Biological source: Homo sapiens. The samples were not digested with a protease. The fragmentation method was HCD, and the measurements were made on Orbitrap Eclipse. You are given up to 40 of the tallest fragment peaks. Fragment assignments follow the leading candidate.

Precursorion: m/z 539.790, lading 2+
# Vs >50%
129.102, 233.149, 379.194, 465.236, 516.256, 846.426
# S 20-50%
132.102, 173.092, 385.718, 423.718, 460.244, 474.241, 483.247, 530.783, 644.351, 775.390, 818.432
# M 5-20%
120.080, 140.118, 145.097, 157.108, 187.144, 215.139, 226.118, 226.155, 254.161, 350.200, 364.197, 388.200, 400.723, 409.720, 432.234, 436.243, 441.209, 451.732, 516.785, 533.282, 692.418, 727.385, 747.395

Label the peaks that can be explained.
F immonium (120.08) | y1 (132.10) | internal AT-CO (145.10) | internal AT (173.09) | y2-H2O (215.14) | y2 (233.15) | b2 (254.16) | b6-H2O++ (379.19) | b6++ (388.20) | b7++ (423.72) | b8-H2O++ (465.24) | b8++ (474.24) | b4 (516.26) | prec-H2O++ (530.78) | b5 (644.35) | a6 (747.40) | b6 (775.39) | a7 (818.43) | b7 (846.43)

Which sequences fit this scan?
RPFDKMATL
Certainty: 99%

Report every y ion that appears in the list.
y1 and y2.

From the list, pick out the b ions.
b2, b4, b5, b6, b7 and b8.

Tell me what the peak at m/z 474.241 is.
m/z 474.241, ion b8++, the first 8 residues (RPFDKMAT), charge 2+.